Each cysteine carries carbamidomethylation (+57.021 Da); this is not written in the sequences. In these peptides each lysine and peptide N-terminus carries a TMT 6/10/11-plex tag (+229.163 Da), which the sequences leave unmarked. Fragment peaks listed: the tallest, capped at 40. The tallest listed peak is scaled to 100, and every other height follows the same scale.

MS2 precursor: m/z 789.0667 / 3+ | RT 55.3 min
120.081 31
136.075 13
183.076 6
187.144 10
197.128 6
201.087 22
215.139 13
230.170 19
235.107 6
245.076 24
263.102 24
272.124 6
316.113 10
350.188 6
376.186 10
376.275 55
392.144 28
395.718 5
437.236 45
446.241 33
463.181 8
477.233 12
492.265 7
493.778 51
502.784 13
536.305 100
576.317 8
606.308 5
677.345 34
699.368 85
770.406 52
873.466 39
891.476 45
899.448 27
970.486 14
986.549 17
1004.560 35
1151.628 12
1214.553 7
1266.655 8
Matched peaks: {"376.275": "y1+ +K", "536.305": "y2+ +C", "699.368": "y3+ +Y", "350.188": "y3++", "770.406": "y4+ +A", "899.448": "y5+ +E", "970.486": "y6+ +A", "1214.553": "y8+ +DE", "492.265": "b2+ +FD", "606.308": "b3+ +N", "677.345": "b4+ +A", "891.476": "b6+ +IT", "1004.560": "b7+ +I", "1151.628": "b8+ +F", "1266.655": "b9+ +D", "477.233": "y6-NH3++", "873.466": "b6-H2O+", "986.549": "b7-H2O+", "183.076": "EA-H2O internal", "187.144": "IT-CO internal", "197.128": "IT-H2O internal", "201.087": "EA internal", "215.139": "IT internal", "235.107": "AY internal", "245.076": "DE internal", "263.102": "FD internal", "272.124": "AEA internal", "316.113": "DEA internal", "376.186": "IFD internal", "392.144": "FDE internal", "463.181": "FDEA internal", "120.081": "imm F", "136.075": "imm Y", "230.170": "intact tag"}
Proposed peptide: FDNAITIFDEAEAYCK (secure)
Mods: only the fixed ones | Calculated monoisotopic mass: 2364.1713 Da | Share of listed intensity explained: 84% | Backbone bonds with an ion: 13 of 15 | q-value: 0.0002

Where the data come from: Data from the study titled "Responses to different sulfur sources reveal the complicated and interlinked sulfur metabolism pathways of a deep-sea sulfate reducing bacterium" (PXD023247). The sample material stems from Oceanidesulfovibrio marinus. Recorded for this sample: run type: fraction series; strain: CS1; material: cells. Enzymatic digestion was performed using trypsin. Acquisition details: instrument Q Exactive Plus, fragmentation HCD.